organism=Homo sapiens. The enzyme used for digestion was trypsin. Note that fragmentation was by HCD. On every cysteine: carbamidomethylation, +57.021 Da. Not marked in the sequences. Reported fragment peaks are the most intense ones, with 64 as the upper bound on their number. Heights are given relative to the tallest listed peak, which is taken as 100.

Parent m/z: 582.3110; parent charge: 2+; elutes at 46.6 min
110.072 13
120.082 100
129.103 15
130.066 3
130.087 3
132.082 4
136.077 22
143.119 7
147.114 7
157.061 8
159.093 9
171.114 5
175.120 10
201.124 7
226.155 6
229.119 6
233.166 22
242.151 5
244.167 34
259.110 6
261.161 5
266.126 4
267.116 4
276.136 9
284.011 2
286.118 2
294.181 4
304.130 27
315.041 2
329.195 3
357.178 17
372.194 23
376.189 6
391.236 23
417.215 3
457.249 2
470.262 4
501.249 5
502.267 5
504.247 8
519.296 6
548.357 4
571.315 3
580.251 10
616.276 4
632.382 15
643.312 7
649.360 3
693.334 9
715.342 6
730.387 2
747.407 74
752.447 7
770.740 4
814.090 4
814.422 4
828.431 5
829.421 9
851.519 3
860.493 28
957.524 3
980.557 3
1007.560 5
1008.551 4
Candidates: {"(ac)-NFIDIQFPK": "almost certain"}
Theoretical neutral mass: 1162.6023 Da
From protein: GRB2-related adapter protein 2 (GRAP2, O75791)
Matched peaks:
F immonium: 120.08
y1-H2O+: 129.10
y1-NH3+: 130.09
y1+: 147.11
b1+: 157.06
int ID-CO: 201.12
y2-H2O+: 226.16
int ID: 229.12
int FI-CO: 233.17
int IQ: 242.15
y2+: 244.17
int FI: 261.16
a2+: 276.14
b2-H2O+: 286.12
b2+: 304.13
int DIQ: 357.18
int FID: 376.19
y3+: 391.24
b3+: 417.22
int IDIQ: 470.26
y4-NH3+: 502.27
int DIQF: 504.25
y4+: 519.30
y5+: 632.38
y6-NH3+: 730.39
y6+: 747.41
y7+: 860.49
y8+: 1007.56